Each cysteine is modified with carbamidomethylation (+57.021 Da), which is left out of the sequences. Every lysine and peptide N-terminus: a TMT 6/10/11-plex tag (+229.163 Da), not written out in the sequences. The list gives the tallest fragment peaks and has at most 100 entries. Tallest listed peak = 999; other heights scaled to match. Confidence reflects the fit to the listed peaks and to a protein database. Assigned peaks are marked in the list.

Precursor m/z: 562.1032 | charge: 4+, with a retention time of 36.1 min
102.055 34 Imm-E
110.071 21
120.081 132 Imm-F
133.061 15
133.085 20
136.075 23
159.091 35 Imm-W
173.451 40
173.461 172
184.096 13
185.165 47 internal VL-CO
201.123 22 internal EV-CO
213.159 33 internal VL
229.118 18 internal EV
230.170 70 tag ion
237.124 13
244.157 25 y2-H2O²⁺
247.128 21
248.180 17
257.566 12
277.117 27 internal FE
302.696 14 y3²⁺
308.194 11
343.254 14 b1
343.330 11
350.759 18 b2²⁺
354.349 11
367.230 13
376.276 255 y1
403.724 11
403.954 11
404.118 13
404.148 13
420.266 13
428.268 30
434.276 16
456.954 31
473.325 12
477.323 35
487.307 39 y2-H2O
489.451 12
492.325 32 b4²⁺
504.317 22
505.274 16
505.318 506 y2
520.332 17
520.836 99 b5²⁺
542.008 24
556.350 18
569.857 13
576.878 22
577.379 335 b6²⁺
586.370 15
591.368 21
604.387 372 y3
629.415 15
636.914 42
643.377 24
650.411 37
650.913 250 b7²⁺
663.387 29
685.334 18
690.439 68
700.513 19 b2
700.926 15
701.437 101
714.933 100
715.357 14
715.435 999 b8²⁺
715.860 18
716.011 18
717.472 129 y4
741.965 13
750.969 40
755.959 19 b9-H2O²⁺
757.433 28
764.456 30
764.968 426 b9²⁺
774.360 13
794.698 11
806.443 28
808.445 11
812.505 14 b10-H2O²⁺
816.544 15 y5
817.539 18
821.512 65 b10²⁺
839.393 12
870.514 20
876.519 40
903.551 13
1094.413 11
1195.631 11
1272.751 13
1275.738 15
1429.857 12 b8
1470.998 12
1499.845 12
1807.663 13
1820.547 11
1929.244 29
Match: LKPWGLFEVLVEK (0.99)
Modified residues: only the fixed ones
Error: -0.8 ppm
Matched intensity: 71%
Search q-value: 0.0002
Protein: SRSF protein kinase 1 (SRPK1, Q96SB4)
Protein's organism: Homo sapiens
Precursor neutral mass: 2244.384 Da
Residues whose order the peaks leave open: P3-W4

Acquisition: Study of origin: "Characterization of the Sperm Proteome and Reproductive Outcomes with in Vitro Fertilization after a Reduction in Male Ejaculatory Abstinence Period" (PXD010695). Sample source (organism): Homo sapiens. Digestion: trypsin. Which instrument and fragmentation? Orbitrap Fusion and HCD.